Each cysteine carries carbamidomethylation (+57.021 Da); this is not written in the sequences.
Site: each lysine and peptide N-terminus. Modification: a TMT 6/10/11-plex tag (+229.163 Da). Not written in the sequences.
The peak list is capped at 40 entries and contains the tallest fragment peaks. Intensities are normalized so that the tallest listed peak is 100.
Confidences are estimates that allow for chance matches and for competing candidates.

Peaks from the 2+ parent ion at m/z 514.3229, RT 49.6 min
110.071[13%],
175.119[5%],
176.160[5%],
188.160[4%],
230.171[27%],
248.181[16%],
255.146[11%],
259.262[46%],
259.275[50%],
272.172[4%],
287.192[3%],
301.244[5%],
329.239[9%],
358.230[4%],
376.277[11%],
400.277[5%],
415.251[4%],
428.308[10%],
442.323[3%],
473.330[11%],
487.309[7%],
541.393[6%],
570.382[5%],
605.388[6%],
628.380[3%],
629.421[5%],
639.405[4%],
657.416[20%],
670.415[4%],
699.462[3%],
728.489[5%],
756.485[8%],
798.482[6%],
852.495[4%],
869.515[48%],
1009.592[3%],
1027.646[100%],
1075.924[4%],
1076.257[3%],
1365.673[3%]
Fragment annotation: {"1027.646": "precursor+", "230.171": "intact tag", "657.416": "b5+", "255.146": "y2-NH3+", "756.485": "b6+", "400.277": "b2+", "728.489": "a6+", "175.119": "y1+", "570.382": "b4+", "629.421": "a5+", "639.405": "b5-H2O+", "272.172": "y2+", "628.380": "y6+", "287.192": "b1+"}
Putative IDs:
- GLLGSVPR [fairly high, 90%]
PTMs: only the fixed ones
Elemental formula: C43[13C]4H83N12[15N]O12
Calculated monoisotopic mass: 1026.6389 Da
Intensity explained: 42%
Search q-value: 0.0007
From protein: Dipeptide transport ATP-binding protein DppD (dppD, P26905)
Location: 254-261
Observed mass: 1026.631 Da
Order not shown by the fragments: L3-G4

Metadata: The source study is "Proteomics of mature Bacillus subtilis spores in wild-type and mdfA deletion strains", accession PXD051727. The specimen is from Bacillus subtilis PY79. Sample details: strain: PY79; material: mature spores; extract: high pH reversed-phase peptide fraction; fraction: 7. The enzyme used for digestion was trypsin. Tandem mass spectra were obtained on Orbitrap Fusion.